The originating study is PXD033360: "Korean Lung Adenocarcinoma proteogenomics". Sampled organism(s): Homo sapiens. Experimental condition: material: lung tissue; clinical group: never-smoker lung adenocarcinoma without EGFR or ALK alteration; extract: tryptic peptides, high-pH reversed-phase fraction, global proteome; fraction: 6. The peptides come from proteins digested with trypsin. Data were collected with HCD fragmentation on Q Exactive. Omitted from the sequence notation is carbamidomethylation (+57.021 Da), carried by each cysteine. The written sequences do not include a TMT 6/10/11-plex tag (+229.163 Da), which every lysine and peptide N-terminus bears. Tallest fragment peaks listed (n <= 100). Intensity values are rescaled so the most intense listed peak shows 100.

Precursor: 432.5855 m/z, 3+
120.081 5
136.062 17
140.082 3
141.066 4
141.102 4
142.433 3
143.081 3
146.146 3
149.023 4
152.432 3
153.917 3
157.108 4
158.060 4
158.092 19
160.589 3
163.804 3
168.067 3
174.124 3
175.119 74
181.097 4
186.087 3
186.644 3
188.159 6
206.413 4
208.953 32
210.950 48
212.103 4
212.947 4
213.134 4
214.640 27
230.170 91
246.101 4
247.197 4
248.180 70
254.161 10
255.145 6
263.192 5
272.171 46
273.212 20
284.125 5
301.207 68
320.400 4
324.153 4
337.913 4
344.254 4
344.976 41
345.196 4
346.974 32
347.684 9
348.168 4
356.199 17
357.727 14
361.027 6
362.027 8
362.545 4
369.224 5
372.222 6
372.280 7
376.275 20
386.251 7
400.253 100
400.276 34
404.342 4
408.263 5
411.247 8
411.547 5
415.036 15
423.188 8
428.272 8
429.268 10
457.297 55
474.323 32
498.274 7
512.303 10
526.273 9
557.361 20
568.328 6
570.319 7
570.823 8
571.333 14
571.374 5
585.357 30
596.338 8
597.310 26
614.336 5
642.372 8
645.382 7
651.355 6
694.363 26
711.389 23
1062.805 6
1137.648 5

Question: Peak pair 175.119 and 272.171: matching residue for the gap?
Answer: The gap amounts to 97.052; the matching residue is proline (P) at residue mass 97.053.

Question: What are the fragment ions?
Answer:
  175.119 y1
  272.171 y2
  428.272 y3
  214.640 y3^2
  614.336 y5
  711.389 y6
  356.199 y6^2
  498.274 y9^2
  301.207 b1
  400.276 b2
  457.297 b3
  585.357 b4
  157.108 y1-H2O
  158.092 y1-NH3
  254.161 y2-H2O
  255.145 y2-NH3
  411.247 y3-NH3
  526.273 y4-NH3
  597.310 y5-NH3
  694.363 y6-NH3
  347.684 y6-NH3^2
  568.328 b4-NH3
  273.212 a1
  372.280 a2
  557.361 a4
  284.125 internal PAD
  230.170 intact tag

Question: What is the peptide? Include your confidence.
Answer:
- AVGQPADRPR, probability 0.99

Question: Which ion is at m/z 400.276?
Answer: Peak m/z 400.276 -> b2: the first 2 residues (AV), charge 1+.

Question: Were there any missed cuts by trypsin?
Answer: None present.

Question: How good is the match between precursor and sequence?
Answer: The calculated m/z comes out at 432.5842, for an error of +2.9 ppm.